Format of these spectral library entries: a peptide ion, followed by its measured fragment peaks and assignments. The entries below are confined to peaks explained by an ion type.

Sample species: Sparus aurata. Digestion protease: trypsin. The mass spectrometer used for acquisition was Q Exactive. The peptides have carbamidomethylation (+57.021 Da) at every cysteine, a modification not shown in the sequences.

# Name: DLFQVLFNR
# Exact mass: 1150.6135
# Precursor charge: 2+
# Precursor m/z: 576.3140
84.045: 7% (imm Q-NH3) | 86.097: 41% (imm L/I) | 88.039: 3% (a1) |
101.071: 7% (imm Q) | 120.080: 100% (imm F) | 175.118: 13% (y1) |
200.138: 3% (int. QV-CO) | 201.122: 68% (a2) | 228.133: 3% (int. QV) |
229.117: 36% (b2) | 272.134: 6% (y2-NH3) | 276.133: 32% (int. FQ) |
289.160: 8% (y2) | 375.200: 6% (int. FQV) | 376.184: 8% (b3) |
419.201: 4% (y3-NH3) | 436.228: 24% (y3) | 488.285: 4% (int. LFQV) |
504.243: 3% (b4) | 532.284: 3% (y4-NH3) | 549.311: 46% (y4) |
648.379: 52% (y5) | 759.410: 12% (y6-NH3) | 776.436: 33% (y6) |
923.504: 18% (y7)
//
Conf.: 99%